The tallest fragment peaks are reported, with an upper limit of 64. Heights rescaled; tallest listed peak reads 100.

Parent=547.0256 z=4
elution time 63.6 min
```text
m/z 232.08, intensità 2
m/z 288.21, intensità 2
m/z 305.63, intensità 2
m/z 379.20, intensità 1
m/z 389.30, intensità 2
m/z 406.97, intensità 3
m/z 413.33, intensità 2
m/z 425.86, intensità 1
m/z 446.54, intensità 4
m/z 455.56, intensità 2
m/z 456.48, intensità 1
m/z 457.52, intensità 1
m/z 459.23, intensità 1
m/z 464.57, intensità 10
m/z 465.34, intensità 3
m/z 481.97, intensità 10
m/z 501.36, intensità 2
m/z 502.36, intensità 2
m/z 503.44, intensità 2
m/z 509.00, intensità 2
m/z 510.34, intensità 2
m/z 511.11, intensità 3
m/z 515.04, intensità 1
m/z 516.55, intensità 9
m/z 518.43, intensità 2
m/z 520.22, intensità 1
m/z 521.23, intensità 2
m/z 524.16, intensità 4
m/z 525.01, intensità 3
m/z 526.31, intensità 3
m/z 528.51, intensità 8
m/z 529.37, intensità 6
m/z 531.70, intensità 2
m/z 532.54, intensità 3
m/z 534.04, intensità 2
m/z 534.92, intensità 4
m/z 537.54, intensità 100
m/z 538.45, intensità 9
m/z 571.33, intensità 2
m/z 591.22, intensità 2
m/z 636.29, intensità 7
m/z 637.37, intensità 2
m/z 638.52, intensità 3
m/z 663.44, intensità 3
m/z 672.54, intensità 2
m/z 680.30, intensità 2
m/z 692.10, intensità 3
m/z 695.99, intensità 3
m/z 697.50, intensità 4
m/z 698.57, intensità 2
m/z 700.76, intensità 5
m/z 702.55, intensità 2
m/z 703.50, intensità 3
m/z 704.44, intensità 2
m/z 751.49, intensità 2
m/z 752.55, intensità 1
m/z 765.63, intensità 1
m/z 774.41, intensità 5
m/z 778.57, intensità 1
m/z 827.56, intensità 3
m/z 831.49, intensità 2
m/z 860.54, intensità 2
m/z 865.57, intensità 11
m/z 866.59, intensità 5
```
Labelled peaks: 516.55 (y12³⁺); 636.29 (y10²⁺); 774.41 (y12²⁺); 700.76 (y11²⁺); 638.52 (b6)
Ranked matches:
#1 YK[Label:13C(6)15N(2)]GPIAFEYTHINNNTER[Label:13C(6)15N(4)] [0.55]
#2 something else [0.45]
Measured neutral mass: 2184.073 Da

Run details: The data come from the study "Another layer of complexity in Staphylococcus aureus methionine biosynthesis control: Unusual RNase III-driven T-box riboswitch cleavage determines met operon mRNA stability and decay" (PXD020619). Source organism: Staphylococcus aureus subsp. aureus str. Newman. Digestion of the proteins employed trypsin. For these spectra the fragmentation method was CID. The fragment scans are low resolution (about ±0.5 m/z).